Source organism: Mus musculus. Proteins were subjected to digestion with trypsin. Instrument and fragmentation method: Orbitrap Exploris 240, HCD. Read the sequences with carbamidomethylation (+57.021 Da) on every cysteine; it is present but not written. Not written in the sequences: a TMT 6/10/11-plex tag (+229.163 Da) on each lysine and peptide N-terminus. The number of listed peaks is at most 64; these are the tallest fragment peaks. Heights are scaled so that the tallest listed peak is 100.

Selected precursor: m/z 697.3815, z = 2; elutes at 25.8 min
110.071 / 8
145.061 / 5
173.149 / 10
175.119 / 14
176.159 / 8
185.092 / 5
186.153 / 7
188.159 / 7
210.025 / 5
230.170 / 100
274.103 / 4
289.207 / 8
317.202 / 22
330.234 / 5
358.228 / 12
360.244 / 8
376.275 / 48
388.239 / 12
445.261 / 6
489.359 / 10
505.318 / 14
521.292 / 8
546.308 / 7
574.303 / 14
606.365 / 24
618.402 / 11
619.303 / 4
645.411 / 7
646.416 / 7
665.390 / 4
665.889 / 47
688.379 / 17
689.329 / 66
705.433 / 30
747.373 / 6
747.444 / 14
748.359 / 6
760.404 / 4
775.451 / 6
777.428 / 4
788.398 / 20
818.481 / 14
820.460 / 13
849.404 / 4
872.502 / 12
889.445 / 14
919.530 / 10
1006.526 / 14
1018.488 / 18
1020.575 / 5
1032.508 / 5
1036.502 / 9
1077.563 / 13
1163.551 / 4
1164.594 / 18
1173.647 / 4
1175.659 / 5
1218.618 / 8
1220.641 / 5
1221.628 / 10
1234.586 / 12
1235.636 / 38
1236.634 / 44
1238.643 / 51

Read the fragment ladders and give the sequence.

At charge 2+, a precursor m/z of 697.3815 gives a neutral mass of 1392.748 Da.

With water plus a proton (19.018) as the starting point, the y ladder from the C-terminus reads:
y1 376.275: +357.257 = K(+229.16)
y2 505.318: +129.043 = E
y3 606.365: +101.047 = T
y4 705.433: +99.068 = V
y5 820.460: +115.027 = D
y(n) 1006.526: +186.066 = a gap (could be W, or A + D, or E + G, in either order)
y(n) 1077.563: +71.037 = A
Going from the last y ion to the whole peptide (MH+): 316.19 = S with the terminal +229.16

Reading the b ions from the N-terminus, with a proton (1.007) as the start:
b1 317.202: +316.195 = S with the terminal +229.16
b2 388.239: +71.037 = A
b3 445.261: +57.022 = G
b4 574.303: +129.042 = E
b5 689.329: +115.026 = D
b6 788.398: +99.069 = V
b7 889.445: +101.047 = T
b8 1018.488: +129.043 = E
Step from the final b ion to the whole peptide (MH+ - H2O): 357.26 = K(+229.16)

The matched sequence, SAGEDVTEK, has a theoretical mass of 1392.750 Da.

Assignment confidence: 0.99
Peak assignments: 376.275 = y1; 505.318 = y2; 606.365 = y3; 705.433 = y4; 820.460 = y5; 1006.526 = y7; 1077.563 = y8; 317.202 = b1; 388.239 = b2; 445.261 = b3; 574.303 = b4; 689.329 = b5; 788.398 = b6; 889.445 = b7; 1018.488 = b8; 289.207 = a1; 360.244 = a2; 546.308 = a4; 760.404 = a6; 688.379 = precursor-H2O++; 230.170 = cleaved tag